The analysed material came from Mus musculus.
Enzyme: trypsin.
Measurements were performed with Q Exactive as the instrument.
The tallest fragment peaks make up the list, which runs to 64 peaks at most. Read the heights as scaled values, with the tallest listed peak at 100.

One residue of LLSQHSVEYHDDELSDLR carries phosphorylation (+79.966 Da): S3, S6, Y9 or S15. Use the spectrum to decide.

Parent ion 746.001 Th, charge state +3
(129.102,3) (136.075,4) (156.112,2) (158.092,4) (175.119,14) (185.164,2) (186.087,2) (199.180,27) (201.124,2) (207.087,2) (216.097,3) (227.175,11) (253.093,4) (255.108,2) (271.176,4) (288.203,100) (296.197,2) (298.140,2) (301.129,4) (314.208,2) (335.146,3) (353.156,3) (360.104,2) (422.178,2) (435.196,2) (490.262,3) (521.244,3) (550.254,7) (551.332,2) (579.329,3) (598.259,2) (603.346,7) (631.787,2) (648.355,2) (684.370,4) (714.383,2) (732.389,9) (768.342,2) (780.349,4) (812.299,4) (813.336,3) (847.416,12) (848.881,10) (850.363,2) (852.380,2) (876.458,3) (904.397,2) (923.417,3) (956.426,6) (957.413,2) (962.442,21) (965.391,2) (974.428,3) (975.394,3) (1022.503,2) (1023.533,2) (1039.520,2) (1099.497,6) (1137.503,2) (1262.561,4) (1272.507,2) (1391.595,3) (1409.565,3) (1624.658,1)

The peptide is LLSQHS[Phospho]VEYHDDELSDLR, with the modification on S6. Compatible with b3 at 314.208 and b5 at 579.329: S6. Not compatible: S3. Ion(s) b8 at 974.428, y10 at 1262.561 and y11 at 1391.595: match for S6, no match for Y9. Judged by y6 at 732.389, y7 at 847.416 and y8 at 962.442, the fit is to S6 and not to S15.

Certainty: very high, 99%
Annotation: y1 175.119 | y2 288.203 | y4 490.262 | y5 603.346 | y6 732.389 | y7 847.416 | y8 962.442 | y9 1099.497 | y9^2 550.254 | y10 1262.561 | y10^2 631.787 | y11 1391.595 | b2 227.175 | b3 314.208 | b5 579.329 | b8 974.428 | b9 1137.503 | y1-NH3 158.092 | y2-NH3 271.176 | y6-H2O 714.383 | y13-H3PO4^2 780.349 | y14-H3PO4^2 848.881 | b3-H2O 296.197 | b8-H3PO4 876.458 | b8-H2O 956.426 | b8-NH3 957.413 | b9-H3PO4 1039.520 | b13-H3PO4^2 768.342 | a2 199.180 | a5 551.332 | int LS 201.124 | int SQ 216.097 | int HD 253.093 | int YH 301.129 | int SQH-H2O 335.146 | int SQH 353.156 | int DDE 360.104 | Y immonium 136.075